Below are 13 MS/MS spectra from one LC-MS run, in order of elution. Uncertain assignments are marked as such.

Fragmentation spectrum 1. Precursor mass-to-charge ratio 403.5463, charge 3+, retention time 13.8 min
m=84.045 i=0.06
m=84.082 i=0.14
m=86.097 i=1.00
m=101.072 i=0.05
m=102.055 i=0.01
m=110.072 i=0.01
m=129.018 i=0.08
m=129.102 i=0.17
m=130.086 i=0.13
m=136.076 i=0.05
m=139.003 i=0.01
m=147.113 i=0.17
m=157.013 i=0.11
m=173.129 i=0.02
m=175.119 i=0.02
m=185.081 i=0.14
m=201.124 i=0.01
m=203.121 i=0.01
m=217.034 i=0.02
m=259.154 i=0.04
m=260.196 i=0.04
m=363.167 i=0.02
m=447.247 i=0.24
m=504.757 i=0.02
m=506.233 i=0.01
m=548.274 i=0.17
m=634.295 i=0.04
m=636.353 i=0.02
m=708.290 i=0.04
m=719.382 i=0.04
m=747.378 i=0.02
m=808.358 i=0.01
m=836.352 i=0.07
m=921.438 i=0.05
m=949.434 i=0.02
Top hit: ISDYRGEQLK - secure
Formula: C52H85N15O18; Taxon: Caulobacter vibrioides; Order taken from the database: Y4-G6, E7-Q8
Fragment assignments: 86.097 [imm L/I], 447.247 [y7^2], 548.274 [y9^2], 129.102 [y1-H2O], 147.113 [y1], 84.082 [imm K-NH3], 130.086 [y1-NH3], 84.045 [imm E-H2O], 136.076 [imm Y], 921.438 [a8], 101.072 [imm Q], 260.196 [y2], 259.154 [y4^2], 949.434 [b8], 173.129 [a2], 504.757 [y8^2], 102.055 [imm E], 506.233 [int. YRGE], 201.124 [b2]

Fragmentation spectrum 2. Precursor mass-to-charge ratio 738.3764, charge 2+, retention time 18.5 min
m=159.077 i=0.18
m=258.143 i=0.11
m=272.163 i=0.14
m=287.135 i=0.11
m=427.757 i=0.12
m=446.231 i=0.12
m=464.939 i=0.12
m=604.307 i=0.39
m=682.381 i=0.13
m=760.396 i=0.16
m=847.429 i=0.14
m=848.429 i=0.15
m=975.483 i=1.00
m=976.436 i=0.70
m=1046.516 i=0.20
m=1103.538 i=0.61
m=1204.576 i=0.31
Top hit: TGLTGAGASGVSASPSR - secure
Formula: C59H102N20O24; Taxon: Caulobacter vibrioides; Order taken from the database: T1-G2, G7-A8, G10-V11, S12-A13, S14-R17
Fragment assignments: 975.483 [y11], 1103.538 [y13], 604.307 [y6], 1204.576 [y14], 1046.516 [y12], 159.077 [b2], 760.396 [y8], 848.429 [y9 iso1], 847.429 [y9], 272.163 [b3], 446.231 [y4], 287.135 [int. TGAG], 258.143 [int. VSA]

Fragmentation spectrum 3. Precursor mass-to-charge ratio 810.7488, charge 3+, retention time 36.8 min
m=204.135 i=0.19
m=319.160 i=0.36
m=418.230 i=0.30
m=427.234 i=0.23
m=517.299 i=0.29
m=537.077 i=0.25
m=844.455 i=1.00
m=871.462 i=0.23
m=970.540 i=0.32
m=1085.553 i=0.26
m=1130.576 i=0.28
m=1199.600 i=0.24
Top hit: GRTEGVVTAVDNTTGQPMVVVDGK - probable
Formula: C101H172N30O37S; Taxon: Caulobacter vibrioides; Order taken from the database: G1-A9, T14-Q16, P17-V19, G23-K24
Fragment assignments: 844.455 [y8], 319.160 [y3], 970.540 [b10], 418.230 [y4], 517.299 [y5], 1130.576 [y11], 1085.553 [b11], 1199.600 [b12], 871.462 [b9], 427.234 [b9-H2O^2], 204.135 [y2]

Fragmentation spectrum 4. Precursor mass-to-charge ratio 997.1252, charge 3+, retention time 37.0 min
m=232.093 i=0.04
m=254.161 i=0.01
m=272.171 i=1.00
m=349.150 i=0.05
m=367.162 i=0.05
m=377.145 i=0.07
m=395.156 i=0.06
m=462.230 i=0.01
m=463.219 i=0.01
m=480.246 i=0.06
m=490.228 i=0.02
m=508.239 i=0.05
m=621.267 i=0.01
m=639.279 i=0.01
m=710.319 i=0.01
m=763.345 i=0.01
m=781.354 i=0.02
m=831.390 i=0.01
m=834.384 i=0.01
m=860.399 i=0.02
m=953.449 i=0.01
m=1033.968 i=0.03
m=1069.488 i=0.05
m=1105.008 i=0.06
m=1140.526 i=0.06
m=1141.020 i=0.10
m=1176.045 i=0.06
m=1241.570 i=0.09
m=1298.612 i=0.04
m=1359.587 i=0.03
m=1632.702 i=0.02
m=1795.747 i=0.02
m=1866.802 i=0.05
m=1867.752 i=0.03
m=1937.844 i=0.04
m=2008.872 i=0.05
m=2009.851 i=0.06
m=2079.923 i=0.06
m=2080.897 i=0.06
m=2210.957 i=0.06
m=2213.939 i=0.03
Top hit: [-17.0265]-QDVAMPVGAPMC[+57.0215]DYQALISAPGVTM[+15.9949]DPR - outside chance or [-17.0265]-QDVAMPVGAPM[+15.9949]C[+57.0215]DYQALISAPGVTMDPR - outside chance
Same sequence; the site is what is uncertain.
Fragment assignments (top candidate): 272.171 [y2], 1105.008 [y20^2], 1069.488 [y19^2], 781.354 [b8], 834.384 [b9-H2O], 254.161 [y2-H2O], 763.345 [b8-H2O]

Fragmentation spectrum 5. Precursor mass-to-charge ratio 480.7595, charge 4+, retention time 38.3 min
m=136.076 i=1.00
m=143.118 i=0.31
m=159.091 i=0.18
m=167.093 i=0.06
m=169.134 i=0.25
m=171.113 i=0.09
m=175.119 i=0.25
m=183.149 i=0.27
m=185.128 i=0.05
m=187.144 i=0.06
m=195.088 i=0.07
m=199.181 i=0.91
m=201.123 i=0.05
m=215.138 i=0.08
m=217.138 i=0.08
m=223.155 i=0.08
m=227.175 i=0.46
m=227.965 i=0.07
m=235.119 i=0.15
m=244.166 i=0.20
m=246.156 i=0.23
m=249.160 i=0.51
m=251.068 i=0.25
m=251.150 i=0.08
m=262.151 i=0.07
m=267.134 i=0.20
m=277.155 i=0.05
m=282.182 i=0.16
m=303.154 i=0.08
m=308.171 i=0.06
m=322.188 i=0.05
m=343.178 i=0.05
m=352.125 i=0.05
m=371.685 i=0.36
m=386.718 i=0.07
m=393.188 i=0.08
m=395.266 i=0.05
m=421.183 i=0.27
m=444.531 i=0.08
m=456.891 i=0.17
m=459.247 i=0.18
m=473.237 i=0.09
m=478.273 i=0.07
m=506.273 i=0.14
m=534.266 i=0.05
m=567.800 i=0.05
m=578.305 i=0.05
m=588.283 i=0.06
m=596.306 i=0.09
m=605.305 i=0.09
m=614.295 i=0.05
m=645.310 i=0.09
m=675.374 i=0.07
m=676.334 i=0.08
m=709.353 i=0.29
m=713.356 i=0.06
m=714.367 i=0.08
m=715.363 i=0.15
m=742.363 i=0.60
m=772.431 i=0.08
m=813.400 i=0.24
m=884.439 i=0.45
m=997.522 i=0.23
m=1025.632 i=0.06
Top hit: ILIYPEGHLAAPGEHFR - secure
Formula: C90H134N24O23; Taxon: Caulobacter vibrioides; Order taken from the database: I3-Y4, P5-E6
Fragment assignments: 136.076 [imm Y], 199.181 [a2], 742.363 [y6], 249.160 [int. IY-CO], 227.175 [b2], 884.439 [y8], 371.685 [y6^2], 709.353 [y13^2], 421.183 [int. PEGH], 175.119 [y1], 813.400 [y7], 997.522 [y9], 459.247 [y3], 645.310 [y5], 473.237 [y13^3], 596.306 [y11^2], 605.305 [int. PEGHLA], 251.150 [int. HL], 223.155 [int. HL-CO], 195.088 [int. GH], 167.093 [int. GH-CO], 588.283 [y4], 308.171 [int. GHL], 277.155 [int. IY], 322.188 [y2], 185.128 [int. LA], 534.266 [int. PEGHL], 567.800 [y10^2]

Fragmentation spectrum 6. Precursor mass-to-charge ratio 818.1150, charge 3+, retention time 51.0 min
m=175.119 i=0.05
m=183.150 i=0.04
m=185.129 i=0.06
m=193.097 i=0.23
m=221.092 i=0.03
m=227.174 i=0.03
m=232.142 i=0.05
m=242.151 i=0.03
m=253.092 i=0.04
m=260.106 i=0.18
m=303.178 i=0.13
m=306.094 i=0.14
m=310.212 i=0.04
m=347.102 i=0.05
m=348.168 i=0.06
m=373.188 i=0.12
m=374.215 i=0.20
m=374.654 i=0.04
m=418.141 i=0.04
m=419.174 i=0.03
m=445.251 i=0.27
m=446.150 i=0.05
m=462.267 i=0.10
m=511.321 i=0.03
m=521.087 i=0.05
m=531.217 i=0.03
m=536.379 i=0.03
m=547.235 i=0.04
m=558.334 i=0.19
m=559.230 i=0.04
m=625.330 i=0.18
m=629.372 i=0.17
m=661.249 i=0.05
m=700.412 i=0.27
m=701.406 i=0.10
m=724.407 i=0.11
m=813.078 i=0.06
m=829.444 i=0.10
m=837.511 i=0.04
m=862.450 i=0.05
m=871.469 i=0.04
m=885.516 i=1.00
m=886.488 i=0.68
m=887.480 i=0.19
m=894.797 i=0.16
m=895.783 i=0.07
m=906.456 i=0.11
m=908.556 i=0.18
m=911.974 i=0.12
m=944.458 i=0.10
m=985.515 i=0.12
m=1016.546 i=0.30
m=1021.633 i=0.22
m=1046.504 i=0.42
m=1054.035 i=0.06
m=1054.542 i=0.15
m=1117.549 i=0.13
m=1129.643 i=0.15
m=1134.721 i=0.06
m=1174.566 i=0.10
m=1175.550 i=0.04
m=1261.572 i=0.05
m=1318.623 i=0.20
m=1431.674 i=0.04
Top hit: ALGGATKPVLLLGSGAC[+57.0215]GEAALAAAGR - secure
Formula: C105H182N32O33S; Taxon: Caulobacter vibrioides; Order taken from the database: A1-L2, G4-L10
Fragment assignments: 886.488 [y10], 1046.504 [y11], 445.251 [y5], 700.412 [y8], 1021.633 [b11], 1318.623 [y15], 374.215 [y4], 558.334 [y6], 908.556 [b10], 629.372 [y7], 303.178 [y3], 1117.549 [y12], 1174.566 [y13], 829.444 [y9], 1134.721 [b12], 185.129 [b2], 175.119 [y1], 1261.572 [y14], 347.102 [int. C[+57.0215]GE], 232.142 [y2], 418.141 [int. AC[+57.0215]GE], 310.212 [int. PVL], 536.379 [int. PVLLL], 227.174 [int. LL], 511.321 [b11^2], 242.151 [b3]

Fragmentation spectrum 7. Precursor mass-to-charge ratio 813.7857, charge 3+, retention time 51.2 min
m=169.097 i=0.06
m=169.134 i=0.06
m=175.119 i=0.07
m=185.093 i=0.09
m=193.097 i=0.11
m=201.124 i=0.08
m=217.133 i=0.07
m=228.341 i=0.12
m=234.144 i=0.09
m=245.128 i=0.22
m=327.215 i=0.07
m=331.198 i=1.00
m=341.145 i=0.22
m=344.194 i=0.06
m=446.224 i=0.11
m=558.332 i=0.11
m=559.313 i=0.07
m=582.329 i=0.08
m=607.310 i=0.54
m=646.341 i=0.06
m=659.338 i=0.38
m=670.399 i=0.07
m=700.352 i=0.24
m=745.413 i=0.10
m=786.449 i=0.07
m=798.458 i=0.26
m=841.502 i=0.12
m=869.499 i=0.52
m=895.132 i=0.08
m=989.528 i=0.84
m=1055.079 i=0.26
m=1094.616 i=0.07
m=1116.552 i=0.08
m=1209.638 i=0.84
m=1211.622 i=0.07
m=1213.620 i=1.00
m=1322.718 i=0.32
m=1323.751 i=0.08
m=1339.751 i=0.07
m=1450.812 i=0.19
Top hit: AVRPVFQAPAGDLKPFVSIDPSK - secure
Formula: C113H179N29O31; Taxon: Caulobacter vibrioides; Order taken from the database: A1-R3, P4-F6, P9-G11, P15-F16, S22-K23
Fragment assignments: 331.198 [y3], 1209.638 [b12], 989.528 [y9], 869.499 [b8], 659.338 [int. PFVSID], 1322.718 [b13], 1055.079 [b20^2], 798.458 [b7], 341.145 [int. PAGD], 245.128 [int. PF], 1450.812 [b14], 841.502 [a8], 446.224 [y4], 745.413 [y7], 185.093 [int. PS], 234.144 [y2], 582.329 [int. PAGDLK], 201.124 [int. SI], 327.215 [b3], 670.399 [b6], 217.133 [int. PF-CO], 559.313 [y5], 1094.616 [b11], 646.341 [y6], 344.194 [int. PVF], 169.097 [int. AP]

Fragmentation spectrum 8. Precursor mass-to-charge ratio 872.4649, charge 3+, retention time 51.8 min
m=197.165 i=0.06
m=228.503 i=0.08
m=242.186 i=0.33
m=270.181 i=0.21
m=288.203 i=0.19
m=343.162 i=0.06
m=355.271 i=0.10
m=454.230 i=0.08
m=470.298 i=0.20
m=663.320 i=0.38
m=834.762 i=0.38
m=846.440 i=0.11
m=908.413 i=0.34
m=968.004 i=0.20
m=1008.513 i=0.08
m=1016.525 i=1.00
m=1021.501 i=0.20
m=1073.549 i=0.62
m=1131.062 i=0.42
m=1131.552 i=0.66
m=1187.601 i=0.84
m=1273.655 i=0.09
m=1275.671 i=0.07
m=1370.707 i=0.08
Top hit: IKLDNPGWYVRPTLIADTQAGMR - probable
Formula: C117H187N33O33S; Taxon: Caulobacter vibrioides; Order taken from the database: I1-K2, G7-W8, Y9-R11, P12-D17, T18-R23
Fragment assignments: 1016.525 [y18^2], 1187.601 [y21^2], 1073.549 [y19^2], 1131.062 [y20^2], 663.320 [y6], 242.186 [b2], 968.004 [y17^2], 470.298 [b4], 846.440 [y15^2], 355.271 [b3], 1273.655 [y12], 343.162 [int. LDN]

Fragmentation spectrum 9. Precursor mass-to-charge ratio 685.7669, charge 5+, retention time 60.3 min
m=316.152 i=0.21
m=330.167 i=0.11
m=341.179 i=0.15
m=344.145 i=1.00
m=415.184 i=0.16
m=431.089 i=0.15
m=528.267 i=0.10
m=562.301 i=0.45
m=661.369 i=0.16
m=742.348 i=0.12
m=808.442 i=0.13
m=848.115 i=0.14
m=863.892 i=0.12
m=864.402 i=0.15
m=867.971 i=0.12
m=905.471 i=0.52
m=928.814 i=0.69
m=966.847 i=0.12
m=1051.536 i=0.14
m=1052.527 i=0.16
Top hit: AIDDLIAGNPDKAEAVKDKPQALGWFVGQVMK - probable
Formula: C154H246N40O46S; Taxon: Caulobacter vibrioides; Order taken from the database: A1-D4, A7-N9, P10-L23, G24-W25, G28-K32
Fragment assignments: 344.145 [int. IDD], 928.814 [y26^3], 562.301 [y5], 415.184 [b4], 661.369 [y6], 341.179 [int. PDK], 1051.536 [y9], 848.115 [y23^3], 808.442 [y7], 528.267 [b5]

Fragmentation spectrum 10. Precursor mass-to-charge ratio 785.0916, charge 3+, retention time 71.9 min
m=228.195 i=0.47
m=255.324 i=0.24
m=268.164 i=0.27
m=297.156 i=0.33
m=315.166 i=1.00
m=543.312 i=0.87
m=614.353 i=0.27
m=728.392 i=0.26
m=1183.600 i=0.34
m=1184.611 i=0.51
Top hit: VNTILPGIFNTPLMNNAPEAVK - uncertain
Fragment assignments: 315.166 [b3], 543.312 [y5], 1183.600 [y11], 297.156 [b3-H2O], 614.353 [y6], 268.164 [int. LPG], 728.392 [y7]

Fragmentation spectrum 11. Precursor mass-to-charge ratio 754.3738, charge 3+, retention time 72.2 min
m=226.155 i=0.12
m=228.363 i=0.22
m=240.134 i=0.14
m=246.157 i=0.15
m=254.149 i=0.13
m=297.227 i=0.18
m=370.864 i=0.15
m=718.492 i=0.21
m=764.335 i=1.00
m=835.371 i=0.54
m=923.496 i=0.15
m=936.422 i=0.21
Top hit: GPVVLYFFPAAYTAGC[+57.0215]TAEAR - probable
Formula: C105H153N25O29S; Taxon: Caulobacter vibrioides; Order taken from the database: G1-V3, V4-F8, P9-Y12, G15-E19, A20-R21
Fragment assignments: 764.335 [y7], 835.371 [y8], 936.422 [y9], 923.496 [b8], 246.157 [y2], 240.134 [int. PAA], 254.149 [b3], 226.155 [a3]

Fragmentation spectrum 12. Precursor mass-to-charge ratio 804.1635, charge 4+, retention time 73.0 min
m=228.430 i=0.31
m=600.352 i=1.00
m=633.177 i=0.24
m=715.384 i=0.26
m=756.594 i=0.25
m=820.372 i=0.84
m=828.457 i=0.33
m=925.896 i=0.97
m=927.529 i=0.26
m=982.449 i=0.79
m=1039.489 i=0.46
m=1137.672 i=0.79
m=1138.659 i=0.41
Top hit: SKEEAHDYRYFPDPDLLPLVLDPAWVK - probable
Formula: C151H221N35O43; Taxon: Caulobacter vibrioides; Order taken from the database: S1-D15, P18-L19, P23-K27
Fragment assignments: 600.352 [y5], 925.896 [b15^2], 982.449 [b16^2], 1137.672 [y10], 828.457 [y7], 927.529 [y8], 715.384 [y6]

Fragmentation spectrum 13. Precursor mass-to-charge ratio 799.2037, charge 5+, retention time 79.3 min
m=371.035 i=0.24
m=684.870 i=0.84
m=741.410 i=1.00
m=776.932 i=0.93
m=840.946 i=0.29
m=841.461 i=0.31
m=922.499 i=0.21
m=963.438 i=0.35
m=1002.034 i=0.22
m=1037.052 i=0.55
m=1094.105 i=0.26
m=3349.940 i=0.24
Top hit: MIAWFGGAEPVTAEGAM[+15.9949]ALASAYQAIGQNPQATDLIRR - uncertain
Fragment assignments: 741.410 [y13^2], 776.932 [y14^2], 684.870 [y12^2], 1037.052 [y19^2], 963.438 [b9], 840.946 [y15^2], 922.499 [y16^2]

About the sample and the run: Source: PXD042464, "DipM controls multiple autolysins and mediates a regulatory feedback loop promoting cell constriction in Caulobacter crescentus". The sample is from Caulobacter vibrioides. Conditions of this sample: strain: NA1000 derivative; material: cells; extract: anti-FLAG co-immunoprecipitation after formaldehyde crosslinking. Protease used: trypsin. Peptides were fragmented with HCD and the spectra were recorded on Q Exactive Plus.